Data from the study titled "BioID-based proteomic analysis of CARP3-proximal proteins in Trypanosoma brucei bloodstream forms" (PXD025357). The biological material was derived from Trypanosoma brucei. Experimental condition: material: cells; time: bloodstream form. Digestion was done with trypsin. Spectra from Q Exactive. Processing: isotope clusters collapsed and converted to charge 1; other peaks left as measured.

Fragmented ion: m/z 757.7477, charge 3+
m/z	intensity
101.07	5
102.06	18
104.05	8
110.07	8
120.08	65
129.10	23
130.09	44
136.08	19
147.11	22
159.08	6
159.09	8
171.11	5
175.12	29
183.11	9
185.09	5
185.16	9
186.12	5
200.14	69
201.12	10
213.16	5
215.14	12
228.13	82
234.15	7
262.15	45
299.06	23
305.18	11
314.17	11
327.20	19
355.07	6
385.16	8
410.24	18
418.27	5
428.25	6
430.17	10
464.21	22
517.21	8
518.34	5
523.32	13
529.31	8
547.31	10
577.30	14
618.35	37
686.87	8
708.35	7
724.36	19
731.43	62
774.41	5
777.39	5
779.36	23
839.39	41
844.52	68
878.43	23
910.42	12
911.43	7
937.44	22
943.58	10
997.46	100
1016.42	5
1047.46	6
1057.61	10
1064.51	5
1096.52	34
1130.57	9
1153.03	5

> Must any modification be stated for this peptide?
The answer is no.

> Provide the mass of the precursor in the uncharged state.
2270.221 Da. Working: subtract the proton mass 1.00728 from the m/z, then multiply by 3.

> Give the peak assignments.
147.11 is y1 +K | 234.15 is y2 +S | 305.18 is y3 +A | 418.27 is y4 +I | 547.31 is y5 +E | 618.35 is y6 +A | 731.43 is y7 +L | 844.52 is y8 +L | 943.58 is y9 +V | 1057.61 is y10 +N | 529.31 is y10++ | 686.87 is y13++ +PSM | 228.13 is b2 +LN | 327.20 is b3 +V | 428.25 is b4 +T | 129.10 is y1-H2O | 130.09 is y1-NH3 | 201.12 is y4-NH3++ | 410.24 is b4-H2O | 523.32 is b5-H2O | 200.14 is a2 | 159.08 is internal AS | 185.09 is internal SP | 185.16 is internal VL-CO | 213.16 is internal VL | 215.14 is internal TI | 314.17 is internal LAE | 430.17 is internal PSMN | 102.06 is E immonium | 104.05 is M immonium

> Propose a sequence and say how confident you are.
LNVTIAAESPSMNVLLAEIASK, probability 99%

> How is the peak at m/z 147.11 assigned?
It is y1 at m/z 147.11: the last residue (K), charge 1+.

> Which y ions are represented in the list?
y1, y2, y3, y4, y5, y6, y7, y8, y9, y10 and y13.